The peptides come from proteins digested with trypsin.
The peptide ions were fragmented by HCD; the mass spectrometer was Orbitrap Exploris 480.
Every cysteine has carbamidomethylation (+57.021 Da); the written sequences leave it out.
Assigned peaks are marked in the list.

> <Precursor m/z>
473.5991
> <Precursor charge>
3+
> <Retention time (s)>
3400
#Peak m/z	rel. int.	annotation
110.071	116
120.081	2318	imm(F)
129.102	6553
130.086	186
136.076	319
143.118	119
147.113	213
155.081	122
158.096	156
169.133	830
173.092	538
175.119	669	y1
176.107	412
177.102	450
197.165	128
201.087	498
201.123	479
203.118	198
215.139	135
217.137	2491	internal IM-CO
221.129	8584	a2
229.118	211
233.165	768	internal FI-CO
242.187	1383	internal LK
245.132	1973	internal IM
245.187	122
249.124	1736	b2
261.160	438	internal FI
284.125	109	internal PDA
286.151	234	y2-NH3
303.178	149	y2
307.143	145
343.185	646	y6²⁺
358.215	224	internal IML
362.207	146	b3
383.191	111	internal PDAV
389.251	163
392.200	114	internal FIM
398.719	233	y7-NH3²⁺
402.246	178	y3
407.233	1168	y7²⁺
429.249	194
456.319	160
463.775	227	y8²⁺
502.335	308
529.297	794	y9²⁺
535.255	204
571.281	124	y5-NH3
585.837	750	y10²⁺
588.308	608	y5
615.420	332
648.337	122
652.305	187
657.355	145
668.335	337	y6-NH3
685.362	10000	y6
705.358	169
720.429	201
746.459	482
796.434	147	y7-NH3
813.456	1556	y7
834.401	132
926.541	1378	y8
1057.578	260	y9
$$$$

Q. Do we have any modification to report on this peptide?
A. No modification to report.

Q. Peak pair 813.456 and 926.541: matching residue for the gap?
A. Gap 113.085: leucine or isoleucine (L/I), residue mass 113.084.

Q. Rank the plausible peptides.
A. TFIMLKPDAVQR (almost certain)

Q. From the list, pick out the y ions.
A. y1, y2, y3, y5, y6, y7, y8, y9 and y10.

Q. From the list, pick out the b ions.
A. b2 and b3.

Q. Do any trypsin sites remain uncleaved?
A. No.